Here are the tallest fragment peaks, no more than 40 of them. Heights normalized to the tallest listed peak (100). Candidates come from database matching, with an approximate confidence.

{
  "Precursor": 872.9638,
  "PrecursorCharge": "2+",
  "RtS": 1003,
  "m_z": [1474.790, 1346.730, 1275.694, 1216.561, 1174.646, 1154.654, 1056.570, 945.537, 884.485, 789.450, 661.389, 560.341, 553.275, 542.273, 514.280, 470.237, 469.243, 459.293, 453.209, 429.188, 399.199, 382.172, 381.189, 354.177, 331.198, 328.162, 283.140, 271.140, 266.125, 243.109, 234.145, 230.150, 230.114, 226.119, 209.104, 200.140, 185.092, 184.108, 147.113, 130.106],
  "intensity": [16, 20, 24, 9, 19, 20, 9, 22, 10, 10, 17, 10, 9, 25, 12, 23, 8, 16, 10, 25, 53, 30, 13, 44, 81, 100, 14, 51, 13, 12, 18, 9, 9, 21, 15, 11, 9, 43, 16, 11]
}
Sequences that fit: {"[+57.0215]-VNGAATTQGVQTTKPSK": 0.70}
Measured neutral mass: 1743.913 Da
Annotation: y1 147.113, internal PS 185.092, internal TQ 230.114, internal TK 230.150, y2 234.145, internal NGA 243.109, b2 271.140, b3 328.162, y3 331.198, b4-H2O 381.189, b4-NH3 382.172, b4 399.199, b5-NH3 453.209, y4 459.293, b5 470.237, b6-H2O 553.275, y5 560.341, y6 661.389, y7 789.450, y9 945.537, y10-NH3 1056.570, y11 1174.646, y12 1275.694, y13 1346.730, y15 1474.790

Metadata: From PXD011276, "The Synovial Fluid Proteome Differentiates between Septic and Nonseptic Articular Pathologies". The sample is from Equus caballus. Recorded for this sample: material: synovial fluid; health: healthy; collection: post mortem, abattoir; extract: ProteoMiner low-abundance protein enrichment, on-bead tryptic digest. The enzyme used for digestion was trypsin. Spectra were acquired on Q Exactive.